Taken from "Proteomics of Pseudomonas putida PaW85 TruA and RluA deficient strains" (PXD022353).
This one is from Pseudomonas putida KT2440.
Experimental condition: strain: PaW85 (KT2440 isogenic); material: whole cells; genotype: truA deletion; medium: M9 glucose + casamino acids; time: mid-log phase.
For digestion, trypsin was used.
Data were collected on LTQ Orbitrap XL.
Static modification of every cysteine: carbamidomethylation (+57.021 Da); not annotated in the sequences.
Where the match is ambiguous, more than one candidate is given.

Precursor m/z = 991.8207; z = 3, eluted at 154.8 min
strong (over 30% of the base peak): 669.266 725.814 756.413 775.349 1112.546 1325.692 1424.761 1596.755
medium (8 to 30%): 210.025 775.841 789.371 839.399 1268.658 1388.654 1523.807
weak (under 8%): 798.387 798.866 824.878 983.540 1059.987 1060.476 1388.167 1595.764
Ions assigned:
- y6, 756.413
- y8, 983.540
- y11, 1268.658
- y12, 1325.692
- y13, 1424.761
- y14, 1523.807
- y24^2+, 1388.167
- b11^2+, 669.266
- b12^2+, 725.814
- b13^2+, 775.349
- b14^2+, 824.878
- b19^2+, 1059.987
Call: VVMTNCDDHQHLVVGGVEQVPQGIWR (90%)
Formula: C128H201N39O39S2 | Precursor mass error: +0.6 ppm | Matched intensity: 63% | Cleavages seen: 9 of 25 | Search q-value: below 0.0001 | Protein match: Tryptophan 2-monooxygenase (davB, Q88QV1) | Protein's organism: Pseudomonas putida | Stretches of unproven order: M3-H11, G16-E18, P21-R26